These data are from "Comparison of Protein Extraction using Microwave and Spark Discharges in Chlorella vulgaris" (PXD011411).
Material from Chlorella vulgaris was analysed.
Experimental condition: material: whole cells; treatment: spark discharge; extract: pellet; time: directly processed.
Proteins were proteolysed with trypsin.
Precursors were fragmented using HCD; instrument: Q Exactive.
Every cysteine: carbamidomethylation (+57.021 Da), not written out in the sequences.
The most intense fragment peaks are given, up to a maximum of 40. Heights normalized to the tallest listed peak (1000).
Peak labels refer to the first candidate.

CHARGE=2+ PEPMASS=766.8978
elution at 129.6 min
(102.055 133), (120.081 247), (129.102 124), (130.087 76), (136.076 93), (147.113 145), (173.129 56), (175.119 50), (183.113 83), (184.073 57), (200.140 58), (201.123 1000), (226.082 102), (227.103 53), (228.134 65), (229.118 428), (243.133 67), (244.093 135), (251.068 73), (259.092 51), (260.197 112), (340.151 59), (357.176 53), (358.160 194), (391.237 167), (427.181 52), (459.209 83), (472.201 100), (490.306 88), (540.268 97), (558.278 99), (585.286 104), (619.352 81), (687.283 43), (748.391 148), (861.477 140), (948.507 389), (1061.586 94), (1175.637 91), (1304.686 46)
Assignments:
102.06,imm E
129.10,y1-H2O
130.09,y1-NH3
147.11,y1
200.14,internal NL-CO
201.12,a2
226.08,internal EN-H2O
228.13,internal NL
229.12,b2
243.13,internal LE
244.09,internal EN
259.09,internal EE
260.20,y2
340.15,b3-H2O
357.18,internal LEN
358.16,b3
391.24,y3
459.21,internal SIEE
472.20,b4
490.31,y4
585.29,b5
619.35,y5
748.39,y6
861.48,y7
948.51,y8
1061.59,y9
1175.64,y10
1304.69,y11
First choice: DLENLSIEEVMLK - very strong
PTMs: none
Molecular formula: C66H113N15O24S
Precursor error: +0.4 ppm
Explained intensity: 81%
Protein: Superoxide dismutase (D9Q98_003245, A0A9D4YZ89)
Species: Chlorella vulgaris
Precursor neutral mass: 1531.781 Da